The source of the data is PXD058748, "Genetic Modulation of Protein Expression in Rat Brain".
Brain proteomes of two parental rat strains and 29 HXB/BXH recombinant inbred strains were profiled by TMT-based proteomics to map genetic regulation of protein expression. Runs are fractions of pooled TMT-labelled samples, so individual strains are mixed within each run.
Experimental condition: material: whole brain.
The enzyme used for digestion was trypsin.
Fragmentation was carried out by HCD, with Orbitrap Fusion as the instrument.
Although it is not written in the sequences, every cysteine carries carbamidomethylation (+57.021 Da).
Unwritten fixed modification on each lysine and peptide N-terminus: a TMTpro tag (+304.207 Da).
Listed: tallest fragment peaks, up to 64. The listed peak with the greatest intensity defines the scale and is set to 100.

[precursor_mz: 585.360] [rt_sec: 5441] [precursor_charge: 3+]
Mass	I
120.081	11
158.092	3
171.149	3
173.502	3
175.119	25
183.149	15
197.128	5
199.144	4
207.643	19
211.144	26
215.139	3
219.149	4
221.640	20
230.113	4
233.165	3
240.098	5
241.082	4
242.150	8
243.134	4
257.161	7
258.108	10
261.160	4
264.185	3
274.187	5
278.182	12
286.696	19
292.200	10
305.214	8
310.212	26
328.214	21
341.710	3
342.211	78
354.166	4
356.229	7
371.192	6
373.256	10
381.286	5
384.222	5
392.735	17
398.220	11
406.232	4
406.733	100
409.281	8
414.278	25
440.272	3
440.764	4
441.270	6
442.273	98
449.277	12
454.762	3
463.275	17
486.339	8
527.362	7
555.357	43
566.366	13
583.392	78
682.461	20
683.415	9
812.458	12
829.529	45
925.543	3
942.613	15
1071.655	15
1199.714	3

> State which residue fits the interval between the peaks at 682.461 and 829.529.
It works out to 147.068, which fits phenylalanine (F) (residue mass 147.068).

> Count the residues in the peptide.
Peptide length = 12 residues.

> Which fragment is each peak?
175.119 y1; 274.187 y2; 373.256 y3; 486.339 y4; 583.392 y5; 292.200 y5 2+; 682.461 y6; 829.529 y7; 942.613 y8; 1071.655 y9; 1199.714 y10; 442.273 b1; 221.640 b1 2+; 555.357 b2; 278.182 b2 2+; 683.415 b3; 342.211 b3 2+; 812.458 b4; 406.733 b4 2+; 925.543 b5; 463.275 b5 2+; 158.092 y1-NH3; 257.161 y2-NH3; 356.229 y3-NH3; 566.366 y5-NH3; 398.220 b4-NH3 2+; 454.762 b5-NH3 2+; 414.278 a1; 527.362 a2; 171.149 int(VV-CO); 183.149 int(PL-CO); 197.128 int(VP); 199.144 int(VV); 211.144 int(PL); 215.139 int(EI-CO); 230.113 int(QE-CO); 233.165 int(IF-CO); 240.098 int(QE-H2O); 242.150 int(LQ); 243.134 int(EI); 258.108 int(QE); 261.160 int(IF); 310.212 int(VPL); 371.192 int(LQE); 409.281 int(VPLV); 120.081 Imm-F; 305.214 intact tag

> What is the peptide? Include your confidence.
HLQEIFVPLVVR
Confidence in the match: 99%

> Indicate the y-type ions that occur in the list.
y1, y2, y3, y4, y5, y6, y7, y8, y9 and y10.

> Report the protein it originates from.
Calcium dependent secretion activator 2 (Cadps2, A0A8I6GDI0), residues 937 to 948; the same sequence is also encoded elsewhere (other genes: 1).

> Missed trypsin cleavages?
None present.